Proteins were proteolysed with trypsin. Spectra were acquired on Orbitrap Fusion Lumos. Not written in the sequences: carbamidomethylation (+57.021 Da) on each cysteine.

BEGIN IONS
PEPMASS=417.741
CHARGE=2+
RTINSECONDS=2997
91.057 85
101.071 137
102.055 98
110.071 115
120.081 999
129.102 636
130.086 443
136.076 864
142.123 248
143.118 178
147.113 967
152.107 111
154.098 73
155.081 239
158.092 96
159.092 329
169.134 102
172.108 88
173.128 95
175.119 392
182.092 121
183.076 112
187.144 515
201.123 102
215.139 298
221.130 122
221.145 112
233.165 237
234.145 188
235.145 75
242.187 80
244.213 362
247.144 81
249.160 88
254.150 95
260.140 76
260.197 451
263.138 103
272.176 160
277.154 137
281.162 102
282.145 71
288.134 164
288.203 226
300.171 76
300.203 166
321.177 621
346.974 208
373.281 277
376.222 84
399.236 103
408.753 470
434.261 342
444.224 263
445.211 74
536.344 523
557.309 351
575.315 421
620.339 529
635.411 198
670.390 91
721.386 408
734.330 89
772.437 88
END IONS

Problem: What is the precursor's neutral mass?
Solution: Take the m/z, subtract 1.00728, multiply what remains by 2, and you get 833.467 Da.

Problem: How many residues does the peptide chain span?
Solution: Length: 7 residues.

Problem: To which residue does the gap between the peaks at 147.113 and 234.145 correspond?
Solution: Taking the difference yields 87.032, in agreement with serine (S), residue mass 87.032.

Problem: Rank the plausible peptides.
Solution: LTWISSK (99%)

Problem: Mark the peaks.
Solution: 129.102: y1-H2O; 130.086: y1-NH3; 147.113: y1; 159.092: Imm-W; 187.144: a2; 215.139: b2; 234.145: y2; 321.177: y3; 434.261: y4; 620.339: y5; 721.386: y6
Likely also present: QAVYLLK, charge 2, m/z 417.76; its peaks: 260.197: y2; 373.281: y3; 536.344: y4; 575.315: b5; 635.411: y5